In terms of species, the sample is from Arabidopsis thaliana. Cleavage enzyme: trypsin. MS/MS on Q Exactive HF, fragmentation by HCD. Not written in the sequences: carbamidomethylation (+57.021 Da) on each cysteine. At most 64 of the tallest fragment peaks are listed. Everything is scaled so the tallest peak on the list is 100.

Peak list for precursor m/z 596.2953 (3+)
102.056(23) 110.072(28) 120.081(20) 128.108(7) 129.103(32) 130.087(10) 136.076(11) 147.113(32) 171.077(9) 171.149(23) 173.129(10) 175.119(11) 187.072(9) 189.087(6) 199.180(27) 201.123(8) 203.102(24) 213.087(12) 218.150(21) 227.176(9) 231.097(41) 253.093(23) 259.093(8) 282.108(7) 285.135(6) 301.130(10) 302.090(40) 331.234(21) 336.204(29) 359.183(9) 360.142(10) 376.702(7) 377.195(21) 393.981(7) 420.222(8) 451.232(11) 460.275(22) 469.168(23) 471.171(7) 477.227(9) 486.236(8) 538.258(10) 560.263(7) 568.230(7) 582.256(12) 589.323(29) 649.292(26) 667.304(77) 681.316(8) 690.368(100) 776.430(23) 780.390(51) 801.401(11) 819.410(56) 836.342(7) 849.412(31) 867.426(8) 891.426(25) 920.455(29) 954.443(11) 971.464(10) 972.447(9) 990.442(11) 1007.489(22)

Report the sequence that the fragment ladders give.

For the precursor at m/z 596.2953 in charge state 3+, the neutral mass is 1785.864 Da.

With water plus a proton (19.018) as the starting point, the y ladder from the C-terminus reads:
y1 147.113: +128.095 = K
y2 218.150: +71.037 = A
y3 331.234: +113.084 = L/I
y4 460.275: +129.041 = E
y5 589.323: +129.048 = E
y6 690.368: +101.045 = T
y7 819.410: +129.042 = E
y8 920.455: +101.045 = T
y9 1007.489: +87.034 = S
From the last y ion up to MH+: 779.38 = residues left unassigned

b fragments, read from the N-terminus, starting with one proton (1.007):
b 336.204: +335.197 = residues left unassigned
b 451.232: +115.028 = D
b 538.258: +87.026 = S
b 667.304: +129.046 = E
b 780.390: +113.086 = L/I
b 867.426: +87.036 = S

The steps fix {335.197}DSELSTETEELAK, where a mass stands for residues that they leave open. L = Leu or Ile.

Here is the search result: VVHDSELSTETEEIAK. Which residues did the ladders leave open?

335.197 Da is VVH, whose residues add up to 335.196.
The whole peptide comes to 1785.863 Da, against 1785.864 measured.

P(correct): 99%
Explained peaks:
102.056 → imm(E)
110.072 → imm(H)
129.103 → y1-H2O
130.087 → y1-NH3
147.113 → y1
171.077 → internal ST-H2O
171.149 → a2
189.087 → internal ST
201.123 → y2-NH3
203.102 → internal TE-CO
213.087 → internal TE-H2O
218.150 → y2
231.097 → internal TE
253.093 → internal HD
259.093 → internal EE
331.234 → y3
336.204 → b3
360.142 → internal ETE
451.232 → b4
460.275 → y4
469.168 → internal HDSE
538.258 → b5
589.323 → y5
649.292 → b6-H2O
667.304 → b6
690.368 → y6
780.390 → b7
801.401 → y7-H2O
819.410 → y7
849.412 → b8-H2O
867.426 → b8
920.455 → y8
1007.489 → y9